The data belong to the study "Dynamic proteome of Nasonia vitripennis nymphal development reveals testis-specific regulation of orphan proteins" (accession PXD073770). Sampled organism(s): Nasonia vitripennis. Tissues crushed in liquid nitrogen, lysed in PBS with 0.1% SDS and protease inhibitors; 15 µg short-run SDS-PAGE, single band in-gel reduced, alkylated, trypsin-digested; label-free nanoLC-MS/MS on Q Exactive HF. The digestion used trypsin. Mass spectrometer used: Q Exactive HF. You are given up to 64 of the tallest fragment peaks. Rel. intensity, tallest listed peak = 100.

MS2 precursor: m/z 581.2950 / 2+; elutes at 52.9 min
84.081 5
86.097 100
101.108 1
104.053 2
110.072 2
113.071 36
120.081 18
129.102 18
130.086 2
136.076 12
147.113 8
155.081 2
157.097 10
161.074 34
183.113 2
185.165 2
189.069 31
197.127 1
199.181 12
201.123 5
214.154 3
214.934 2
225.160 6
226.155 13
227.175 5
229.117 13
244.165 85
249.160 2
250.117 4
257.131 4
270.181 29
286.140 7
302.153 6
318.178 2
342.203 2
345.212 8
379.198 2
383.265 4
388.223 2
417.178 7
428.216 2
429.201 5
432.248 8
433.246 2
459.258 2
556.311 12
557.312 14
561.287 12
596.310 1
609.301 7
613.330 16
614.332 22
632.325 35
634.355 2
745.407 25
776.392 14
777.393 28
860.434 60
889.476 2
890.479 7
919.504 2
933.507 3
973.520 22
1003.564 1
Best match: GMIDLAESTPK, 99%
PTMs: none
Molecular formula: C49H84N12O18S
Monoisotopic mass: 1160.5747 Da
Precursor mass error: +0.6 ppm
Source protein: TOG domain-containing protein (100114314, A0A7M7G908)
Residues: 237-247
Neutral mass: 1160.575 Da
Residues whose order the peaks leave open: G1-M2
Matched peaks: 86.097: imm L/I, 244.165: y2, 860.434: y8, 632.325: y6, 161.074: a2, 189.069: b2, 745.407: y7, 973.520: y9, 129.102: y1-H2O, 226.155: y2-H2O, 229.117: internal ID, 561.287: y5, 345.212: y3, 432.248: y4, 147.113: y1, 286.140: internal STP, 417.178: b4, 302.153: b3, 84.081: imm K-NH3, 201.123: internal ID-CO, 130.086: y1-NH3, 342.203: internal IDL, 104.053: imm M, 101.108: imm K